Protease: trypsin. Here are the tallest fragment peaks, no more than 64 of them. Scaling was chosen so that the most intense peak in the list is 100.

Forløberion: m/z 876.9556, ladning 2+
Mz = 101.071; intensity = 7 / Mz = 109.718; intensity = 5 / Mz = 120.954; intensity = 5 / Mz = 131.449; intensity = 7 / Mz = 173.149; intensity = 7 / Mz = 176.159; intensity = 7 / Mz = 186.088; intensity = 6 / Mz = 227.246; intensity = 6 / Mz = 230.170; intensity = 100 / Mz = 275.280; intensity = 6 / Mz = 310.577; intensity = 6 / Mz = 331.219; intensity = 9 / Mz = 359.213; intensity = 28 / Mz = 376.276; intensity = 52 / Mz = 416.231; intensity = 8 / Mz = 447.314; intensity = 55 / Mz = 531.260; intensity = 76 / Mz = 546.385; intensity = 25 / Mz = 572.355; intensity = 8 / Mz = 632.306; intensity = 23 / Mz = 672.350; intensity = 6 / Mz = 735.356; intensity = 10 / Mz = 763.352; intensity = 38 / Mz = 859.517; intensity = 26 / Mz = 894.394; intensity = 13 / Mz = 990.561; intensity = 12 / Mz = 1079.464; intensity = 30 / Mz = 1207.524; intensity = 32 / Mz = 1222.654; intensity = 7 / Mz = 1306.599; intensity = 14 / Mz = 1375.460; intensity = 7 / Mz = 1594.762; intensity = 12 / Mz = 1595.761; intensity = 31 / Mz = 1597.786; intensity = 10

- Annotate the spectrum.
  376.276 [y1] | 447.314 [y2] | 546.385 [y3] | 859.517 [y6] | 990.561 [y7] | 1222.654 [y9] | 359.213 [b1] | 416.231 [b2] | 531.260 [b3] | 632.306 [b4] | 763.352 [b5] | 894.394 [b6] | 1079.464 [b8] | 1207.524 [b9] | 1306.599 [b10] | 331.219 [a1] | 735.356 [a5] | 186.088 [internal GQ] | 101.071 [imm Q] | 230.170 [whole tag]

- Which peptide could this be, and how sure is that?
  [TMT6plex]-EGDTMMGQQVAK[TMT6plex] (99%)

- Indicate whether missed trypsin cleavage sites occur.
  No missed cleavages.

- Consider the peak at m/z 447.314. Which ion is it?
  Peak m/z 447.314 -> y2: the last 2 residues (AK), charge 1+.

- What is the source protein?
  Prostaglandin reductase 1 (PTGR1, Q14914), residues 59 to 70.

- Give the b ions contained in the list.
  b1, b2, b3, b4, b5, b6, b8, b9 and b10.